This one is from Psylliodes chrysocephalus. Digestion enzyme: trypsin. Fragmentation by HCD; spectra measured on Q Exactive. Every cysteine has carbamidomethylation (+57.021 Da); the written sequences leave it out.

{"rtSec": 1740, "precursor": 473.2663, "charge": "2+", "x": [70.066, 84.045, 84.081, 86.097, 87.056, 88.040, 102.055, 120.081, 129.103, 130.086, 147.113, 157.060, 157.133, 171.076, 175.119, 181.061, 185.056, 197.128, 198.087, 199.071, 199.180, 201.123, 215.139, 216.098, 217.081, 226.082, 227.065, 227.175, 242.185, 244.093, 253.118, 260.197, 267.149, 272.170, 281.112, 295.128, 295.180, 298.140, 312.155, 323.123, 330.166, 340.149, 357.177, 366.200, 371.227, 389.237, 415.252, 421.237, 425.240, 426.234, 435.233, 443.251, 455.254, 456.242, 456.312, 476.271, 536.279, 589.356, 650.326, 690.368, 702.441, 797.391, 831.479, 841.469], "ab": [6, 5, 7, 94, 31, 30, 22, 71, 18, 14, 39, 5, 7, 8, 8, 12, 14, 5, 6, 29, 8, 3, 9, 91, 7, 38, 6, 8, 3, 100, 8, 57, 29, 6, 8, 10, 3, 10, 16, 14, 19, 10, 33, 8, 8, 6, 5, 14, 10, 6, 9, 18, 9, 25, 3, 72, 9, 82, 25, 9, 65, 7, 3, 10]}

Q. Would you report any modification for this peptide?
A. No modification to report.

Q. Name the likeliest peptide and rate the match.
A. NELISEIK, 0.99

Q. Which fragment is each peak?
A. 244.093: b2 | 86.097: immonium L/I | 216.098: a2 | 589.356: y5 | 476.271: y4 | 702.441: y6 | 260.197: y2 | 147.113: y1 | 226.082: b2-H2O | 357.177: b3 | 87.056: a1 | 199.071: internal SE-H2O | 102.055: immonium E | 330.166: internal ISE | 129.103: y1-H2O | 443.251: internal ELIS | 312.155: internal ISE-H2O | 130.086: y1-NH3 | 340.149: b3-NH3 | 371.227: y3-H2O | 199.180: internal LI-CO | 227.175: internal LI | 217.081: internal SE | 84.081: immonium K-NH3 | 389.237: y3 | 227.065: b2-NH3 | 84.045: immonium E-H2O | 831.479: y7 | 242.185: y2-H2O | 295.180: y5²⁺ | 201.123: internal IS